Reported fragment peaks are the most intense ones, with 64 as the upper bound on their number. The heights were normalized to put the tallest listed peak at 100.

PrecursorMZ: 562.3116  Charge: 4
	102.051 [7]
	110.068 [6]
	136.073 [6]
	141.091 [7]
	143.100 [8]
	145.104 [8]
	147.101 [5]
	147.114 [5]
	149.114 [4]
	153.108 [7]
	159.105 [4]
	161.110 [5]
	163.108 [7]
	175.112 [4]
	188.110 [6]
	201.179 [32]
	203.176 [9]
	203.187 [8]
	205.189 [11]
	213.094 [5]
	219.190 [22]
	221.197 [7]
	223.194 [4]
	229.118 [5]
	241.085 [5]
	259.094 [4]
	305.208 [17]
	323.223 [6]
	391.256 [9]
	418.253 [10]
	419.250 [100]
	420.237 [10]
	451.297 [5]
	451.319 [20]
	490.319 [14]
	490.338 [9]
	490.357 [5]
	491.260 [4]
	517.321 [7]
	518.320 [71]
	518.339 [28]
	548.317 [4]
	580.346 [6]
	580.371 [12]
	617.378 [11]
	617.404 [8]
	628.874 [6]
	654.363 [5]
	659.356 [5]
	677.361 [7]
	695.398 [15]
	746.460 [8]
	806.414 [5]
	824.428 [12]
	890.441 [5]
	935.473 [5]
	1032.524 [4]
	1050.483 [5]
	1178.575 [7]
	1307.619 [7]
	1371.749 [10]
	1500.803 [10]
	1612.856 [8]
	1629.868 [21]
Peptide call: [+304.2054]-NVVEENK[+304.2054]EDEK[+304.2054] at M+1
Estimated confidence: likely
Also possible: [+304.2054]-NVVEEN[+0.9840]K[+304.2054]EDEK[+304.2054] [long shot]
Deamidation and a 13C precursor both add about 1 Da.
Interpreted peaks (best match):
391.256: a1
419.250: b1
451.319: y1
490.338: a2
518.320: b2
580.371: y2
617.404: b3
628.874: y5++
695.398: y3
806.414: y4-H2O
824.428: y4

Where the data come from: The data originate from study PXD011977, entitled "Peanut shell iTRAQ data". The analysed material came from Arachis hypogaea. Sample details: run type: fraction series; material: shell; extract: high-pH reversed-phase peptide fraction; itraq channels: mixed treatment conditions. Peptides were produced with trypsin as the protease. The measurements were made on TripleTOF 5600.